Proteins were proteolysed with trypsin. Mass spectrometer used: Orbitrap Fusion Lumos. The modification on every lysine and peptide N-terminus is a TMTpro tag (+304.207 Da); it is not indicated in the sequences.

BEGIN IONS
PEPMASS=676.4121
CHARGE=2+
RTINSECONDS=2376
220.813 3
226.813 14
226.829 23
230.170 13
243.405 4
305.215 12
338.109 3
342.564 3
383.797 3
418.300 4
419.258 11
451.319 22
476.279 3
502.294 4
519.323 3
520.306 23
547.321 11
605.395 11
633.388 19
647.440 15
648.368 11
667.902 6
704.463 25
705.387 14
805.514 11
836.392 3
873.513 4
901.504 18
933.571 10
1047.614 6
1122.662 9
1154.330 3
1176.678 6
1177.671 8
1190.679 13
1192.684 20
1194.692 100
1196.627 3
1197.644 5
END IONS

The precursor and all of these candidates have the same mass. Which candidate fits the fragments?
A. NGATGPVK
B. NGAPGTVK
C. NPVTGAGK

Answer: A

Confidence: 99%
Fragment assignments: 305.22 is whole tag, 419.26 is b1, 451.32 is y1, 476.28 is b2, 519.32 is a3, 547.32 is b3, 647.44 is y3, 648.37 is b4, 667.90 is prec-NH3^2+, 704.46 is y4, 705.39 is b5, 805.51 is y5, 873.51 is a7, 901.50 is b7, 933.57 is y7